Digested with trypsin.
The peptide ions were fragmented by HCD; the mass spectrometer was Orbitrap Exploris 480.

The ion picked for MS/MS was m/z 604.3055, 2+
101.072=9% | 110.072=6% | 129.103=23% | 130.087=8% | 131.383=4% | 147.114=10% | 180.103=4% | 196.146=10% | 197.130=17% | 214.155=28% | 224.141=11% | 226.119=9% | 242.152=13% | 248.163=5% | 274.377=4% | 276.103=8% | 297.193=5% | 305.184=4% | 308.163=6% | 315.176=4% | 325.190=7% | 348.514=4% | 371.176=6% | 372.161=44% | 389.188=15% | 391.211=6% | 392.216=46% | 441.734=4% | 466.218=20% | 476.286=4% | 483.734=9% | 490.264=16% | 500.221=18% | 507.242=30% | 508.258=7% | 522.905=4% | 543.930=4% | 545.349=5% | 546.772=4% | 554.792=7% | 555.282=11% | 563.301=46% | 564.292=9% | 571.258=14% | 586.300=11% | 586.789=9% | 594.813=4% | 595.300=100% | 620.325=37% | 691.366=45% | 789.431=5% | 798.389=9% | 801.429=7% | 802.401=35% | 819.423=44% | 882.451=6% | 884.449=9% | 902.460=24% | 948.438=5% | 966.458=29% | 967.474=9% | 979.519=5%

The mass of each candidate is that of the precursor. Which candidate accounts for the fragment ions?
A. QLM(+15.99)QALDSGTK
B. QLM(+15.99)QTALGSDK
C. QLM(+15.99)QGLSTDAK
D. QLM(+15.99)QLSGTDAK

Final answer: A, QLM(+15.99)QALDSGTK.

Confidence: high
Labelled peaks: 101.072 [a1], 129.103 [y1-H2O], 130.087 [y1-NH3], 147.114 [y1], 214.155 [a2], 224.141 [b2-H2O], 242.152 [b2], 248.163 [y2], 276.103 [int. M(+15.99)Q], 305.184 [y3], 325.190 [b3-CH4SO], 371.176 [b3-H2O], 372.161 [b3-NH3], 389.188 [b3], 392.216 [y4], 483.734 [y9++], 500.221 [b4-NH3], 507.242 [y5], 571.258 [b5-NH3], 595.300 [parent-H2O++], 620.325 [y6], 691.366 [y7], 798.389 [b7-H2O], 802.401 [y8-NH3], 819.423 [y8], 902.460 [y9-CH4SO], 966.458 [y9]